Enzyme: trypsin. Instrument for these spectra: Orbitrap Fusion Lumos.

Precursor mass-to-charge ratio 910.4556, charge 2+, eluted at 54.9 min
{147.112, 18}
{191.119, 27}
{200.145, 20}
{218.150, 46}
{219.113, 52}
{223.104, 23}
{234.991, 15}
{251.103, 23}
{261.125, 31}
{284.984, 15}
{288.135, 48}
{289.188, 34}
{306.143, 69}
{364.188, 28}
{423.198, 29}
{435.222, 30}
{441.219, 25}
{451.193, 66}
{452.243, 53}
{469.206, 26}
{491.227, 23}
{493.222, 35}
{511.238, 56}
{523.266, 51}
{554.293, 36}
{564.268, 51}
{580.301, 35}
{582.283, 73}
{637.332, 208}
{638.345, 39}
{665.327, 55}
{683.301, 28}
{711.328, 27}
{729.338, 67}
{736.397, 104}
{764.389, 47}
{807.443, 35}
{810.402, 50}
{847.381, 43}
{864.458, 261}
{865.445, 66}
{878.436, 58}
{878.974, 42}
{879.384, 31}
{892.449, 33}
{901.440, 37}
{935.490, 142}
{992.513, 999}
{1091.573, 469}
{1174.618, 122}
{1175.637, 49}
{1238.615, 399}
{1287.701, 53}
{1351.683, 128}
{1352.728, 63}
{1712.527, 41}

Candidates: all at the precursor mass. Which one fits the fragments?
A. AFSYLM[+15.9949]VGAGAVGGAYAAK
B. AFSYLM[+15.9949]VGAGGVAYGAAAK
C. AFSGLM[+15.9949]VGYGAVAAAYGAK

A. b and y ions that find a matching peak: 19 for A, 16 for B and 5 for C.

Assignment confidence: very high
Peak annotations: 147.112 = y(1), 191.119 = a(2), 218.150 = y(2), 219.113 = b(2), 251.103 = int(SY), 261.125 = int(LM[+15.9949]), 288.135 = b(3)-H2O, 289.188 = y(3), 306.143 = b(3), 364.188 = int(SYL), 435.222 = y(4)-NH3, 451.193 = b(4)-H2O, 452.243 = y(4), 469.206 = b(4), 554.293 = a(5), 580.301 = y(6), 582.283 = b(5), 637.332 = y(7), 665.327 = b(6)-CH4SO, 711.328 = b(6)-H2O, 729.338 = b(6), 736.397 = y(8), 807.443 = y(9), 864.458 = y(10), 892.449 = b(9)-CH4SO, 901.440 = parent-H2O^2, 935.490 = y(11), 992.513 = y(12), 1091.573 = y(13), 1174.618 = y(14)-CH4SO, 1238.615 = y(14), 1287.701 = y(15)-CH4SO, 1351.683 = y(15)